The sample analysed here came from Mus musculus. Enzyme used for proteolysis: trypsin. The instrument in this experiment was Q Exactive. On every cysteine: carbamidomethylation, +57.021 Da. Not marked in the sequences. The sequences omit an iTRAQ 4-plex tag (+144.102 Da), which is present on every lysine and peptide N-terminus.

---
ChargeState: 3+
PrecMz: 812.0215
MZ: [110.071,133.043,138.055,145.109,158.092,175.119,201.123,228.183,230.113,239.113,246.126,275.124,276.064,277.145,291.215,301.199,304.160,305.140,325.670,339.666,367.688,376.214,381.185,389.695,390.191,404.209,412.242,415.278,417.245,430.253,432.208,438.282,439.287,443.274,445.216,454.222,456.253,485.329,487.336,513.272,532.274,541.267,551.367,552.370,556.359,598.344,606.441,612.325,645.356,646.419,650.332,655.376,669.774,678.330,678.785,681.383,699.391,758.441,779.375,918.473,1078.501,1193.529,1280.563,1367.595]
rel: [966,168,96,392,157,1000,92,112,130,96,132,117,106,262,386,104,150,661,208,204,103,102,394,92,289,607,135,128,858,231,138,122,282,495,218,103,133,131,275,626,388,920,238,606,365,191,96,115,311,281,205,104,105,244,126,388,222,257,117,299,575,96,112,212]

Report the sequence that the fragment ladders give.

Precursor record: m/z 812.0215 | charge 3+ | neutral mass 2433.043 Da.

Stepping through the y ions from the C-terminus, beginning from water plus a proton (19.018):
y1 175.119: +156.101 = R
y2 304.160: +129.041 = E
y3 417.245: +113.085 = L/I
y4 532.274: +115.029 = D
y5 645.356: +113.082 = L/I
y6 758.441: +113.085 = L/I
y7 918.473: +160.032 = C(+57.02)
y8 1078.501: +160.028 = C(+57.02)
y9 1193.529: +115.028 = D
y10 1280.563: +87.034 = S
y11 1367.595: +87.032 = S
MH+ - last y ion: 1066.45 = an unassigned stretch

We read the b series from the N-terminus, starting from a proton (1.007):
b1 305.140: +304.133 = C(+57.02) with the terminal +144.10
b2 404.209: +99.069 = V
b3 541.267: +137.058 = H
b4 678.330: +137.063 = H
b5 779.375: +101.045 = T

Between the cleavages of b 779.375 and y 1367.595, by the precursor mass: 288.09 = possibly C(+57.02) + Q

Reading, N- to C-terminus: CVHHT<288.09>SSDCCLLDLER (unresolved stretches are given as masses). Any L could be I.

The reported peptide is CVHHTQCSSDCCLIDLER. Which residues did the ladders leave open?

288.09 = QC[+57.0215] (calculated 288.089)
The peptide's calculated mass is 2433.042 Da.

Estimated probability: 99%
Peak annotations:
  110.071 immonium H
  133.043 immonium C(cam)
  145.109 cleaved tag
  158.092 y1-NH3
  175.119 y1
  230.113 int TQ
  239.113 int HT
  275.124 int HH
  276.064 int DC
  277.145 a1
  304.160 y2
  305.140 b1
  339.666 b4^2+
  376.214 a2
  381.185 b5-H2O^2+
  390.191 b5^2+
  404.209 b2
  417.245 y3
  445.216 b6-H2O^2+
  454.222 b6^2+
  513.272 a3
  532.274 y4
  541.267 b3
  645.356 y5
  650.332 a4
  669.774 b10-H2O^2+
  678.330 b4
  678.785 b10^2+
  758.441 y6
  779.375 b5
  918.473 y7
  1078.501 y8
  1193.529 y9
  1280.563 y10
  1367.595 y11